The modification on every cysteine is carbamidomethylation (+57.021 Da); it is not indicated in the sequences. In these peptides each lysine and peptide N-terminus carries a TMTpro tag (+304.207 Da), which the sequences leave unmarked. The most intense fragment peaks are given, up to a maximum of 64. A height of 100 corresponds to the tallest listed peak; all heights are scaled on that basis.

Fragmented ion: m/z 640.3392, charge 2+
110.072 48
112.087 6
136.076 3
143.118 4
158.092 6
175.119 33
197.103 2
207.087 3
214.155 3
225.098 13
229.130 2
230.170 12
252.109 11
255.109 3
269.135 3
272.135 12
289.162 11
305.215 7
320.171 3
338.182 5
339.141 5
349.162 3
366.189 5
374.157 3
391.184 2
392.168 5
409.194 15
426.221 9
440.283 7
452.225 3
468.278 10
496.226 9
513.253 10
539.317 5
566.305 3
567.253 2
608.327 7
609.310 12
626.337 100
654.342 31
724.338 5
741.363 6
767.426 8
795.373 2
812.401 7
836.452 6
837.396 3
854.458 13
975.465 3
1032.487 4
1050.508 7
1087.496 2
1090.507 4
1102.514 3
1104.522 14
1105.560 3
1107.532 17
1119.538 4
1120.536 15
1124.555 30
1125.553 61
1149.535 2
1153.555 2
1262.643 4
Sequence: YADLSHNR
How sure: 0.99
Mass error: -0.2 ppm
Backbone bonds with an ion: 7 of 7
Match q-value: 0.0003
Taxon: Homo sapiens
Neutral mass: 1278.664 Da
Residues whose order the peaks leave open: none
Annotation:
626.337 → y5
110.072 → immonium H
175.119 → y1
654.342 → b3
409.194 → y3-NH3
854.458 → b5
225.098 → internal SH
609.310 → y5-NH3
272.135 → y2-NH3
289.162 → y2
252.109 → internal HN
468.278 → b1
513.253 → y4
426.221 → y3
496.226 → y4-NH3
767.426 → b4
812.401 → y7
305.215 → cleaved tag
440.283 → a1
608.327 → y5-H2O
112.087 → immonium R-NH3
741.363 → y6
836.452 → b5-H2O
158.092 → y1-NH3
724.338 → y6-NH3
539.317 → b2
338.182 → internal LSH
339.141 → internal SHN
136.076 → immonium Y
452.225 → internal LSHN
207.087 → internal SH-H2O
320.171 → internal LSH-H2O
1105.560 → b7
795.373 → y7-NH3
197.103 → internal SH-CO

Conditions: The sample analysed here came from Homo sapiens. Conditions of this sample: strain: HepaRG. Proteins were digested with trypsin.